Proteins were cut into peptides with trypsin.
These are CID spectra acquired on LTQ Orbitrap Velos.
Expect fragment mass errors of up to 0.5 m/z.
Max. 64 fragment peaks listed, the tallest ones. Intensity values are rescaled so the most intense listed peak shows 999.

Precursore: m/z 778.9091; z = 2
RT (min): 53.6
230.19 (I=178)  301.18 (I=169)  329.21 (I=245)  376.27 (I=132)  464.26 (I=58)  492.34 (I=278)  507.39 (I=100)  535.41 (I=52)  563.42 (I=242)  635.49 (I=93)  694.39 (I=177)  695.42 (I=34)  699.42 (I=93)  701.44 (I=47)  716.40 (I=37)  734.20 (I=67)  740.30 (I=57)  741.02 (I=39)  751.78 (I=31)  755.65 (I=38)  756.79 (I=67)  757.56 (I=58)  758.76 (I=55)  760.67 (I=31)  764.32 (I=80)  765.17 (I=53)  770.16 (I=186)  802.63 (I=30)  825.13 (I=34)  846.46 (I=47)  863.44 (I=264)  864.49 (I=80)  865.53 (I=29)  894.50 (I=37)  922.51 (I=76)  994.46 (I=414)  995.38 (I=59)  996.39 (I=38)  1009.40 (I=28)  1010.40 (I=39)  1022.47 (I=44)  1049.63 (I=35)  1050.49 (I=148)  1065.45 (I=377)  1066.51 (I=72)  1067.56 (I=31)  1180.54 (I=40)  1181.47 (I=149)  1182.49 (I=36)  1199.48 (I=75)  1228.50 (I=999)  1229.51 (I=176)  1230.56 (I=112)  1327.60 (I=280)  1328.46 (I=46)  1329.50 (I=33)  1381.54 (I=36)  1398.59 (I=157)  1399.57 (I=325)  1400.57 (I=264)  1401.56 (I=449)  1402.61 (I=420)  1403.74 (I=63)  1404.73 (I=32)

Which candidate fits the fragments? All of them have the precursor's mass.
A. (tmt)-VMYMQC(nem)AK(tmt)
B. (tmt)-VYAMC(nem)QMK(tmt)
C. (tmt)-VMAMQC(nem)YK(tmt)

Candidate B. Totals of matched b and y ions: 4 for A, 14 for B and 4 for C.

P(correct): 0.99
Peak identities: 376.27: y1+; 507.39: y2+; 635.49: y3+; 863.44: y4+; 994.46: y5+; 1065.45: y6+; 1228.50: y7+; 329.21: b1+; 492.34: b2+; 563.42: b3+; 694.39: b4+; 922.51: b5+; 1050.49: b6+; 1181.47: b7+; 846.46: y4-NH3+; 301.18: a1+; 464.26: a2+; 535.41: a3+; 894.50: a5+; 1022.47: a6+; 770.16: precursor-H2O++; 695.42: b4+ M+1; 864.49: y4+ M+1; 995.38: y5+ M+1; 1066.51: y6+ M+1; 1182.49: b7+ M+1; 1229.51: y7+ M+1